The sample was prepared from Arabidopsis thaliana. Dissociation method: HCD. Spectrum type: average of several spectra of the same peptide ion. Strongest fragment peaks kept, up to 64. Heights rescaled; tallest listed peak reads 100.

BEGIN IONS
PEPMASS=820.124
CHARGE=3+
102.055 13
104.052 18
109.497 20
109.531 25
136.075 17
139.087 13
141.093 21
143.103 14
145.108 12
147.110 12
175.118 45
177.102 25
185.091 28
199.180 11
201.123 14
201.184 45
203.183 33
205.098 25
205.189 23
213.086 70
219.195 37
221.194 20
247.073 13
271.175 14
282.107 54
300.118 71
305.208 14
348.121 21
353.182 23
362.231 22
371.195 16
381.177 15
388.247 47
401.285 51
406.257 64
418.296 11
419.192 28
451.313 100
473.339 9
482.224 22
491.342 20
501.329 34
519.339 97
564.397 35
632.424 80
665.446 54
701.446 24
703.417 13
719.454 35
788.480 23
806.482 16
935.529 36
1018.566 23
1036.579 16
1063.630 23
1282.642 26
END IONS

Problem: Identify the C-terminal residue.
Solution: Lysine, written K.

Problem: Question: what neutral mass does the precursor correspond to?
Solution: Applying (m/z − 1.00728) × 3 yields 2457.350 Da.

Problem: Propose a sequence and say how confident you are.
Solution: {"(+304.21)-TILSSETMDIPDSVTIK(+304.21)": "confident"}

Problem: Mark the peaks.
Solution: 102.055 Imm-E | 104.052 Imm-M | 185.091 internal-PD-CO | 201.123 internal-LS | 213.086 internal-PD | 247.073 internal-MD | 282.107 internal-PDS-H2O | 300.118 internal-PDS | 305.208 cleaved tag | 348.121 internal-TMD | 406.257 b1 | 451.313 y1 | 491.342 a2 | 501.329 b2-H2O | 519.339 b2 | 564.397 y2 | 632.424 b3 | 665.446 y3 | 701.446 b4-H2O | 719.454 b4 | 788.480 b5-H2O | 806.482 b5 | 935.529 b6 | 1018.566 b7-H2O | 1036.579 b7 | 1063.630 y7 | 1282.642 b9

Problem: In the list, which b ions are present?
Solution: b1, b2, b3, b4, b5, b6, b7 and b9.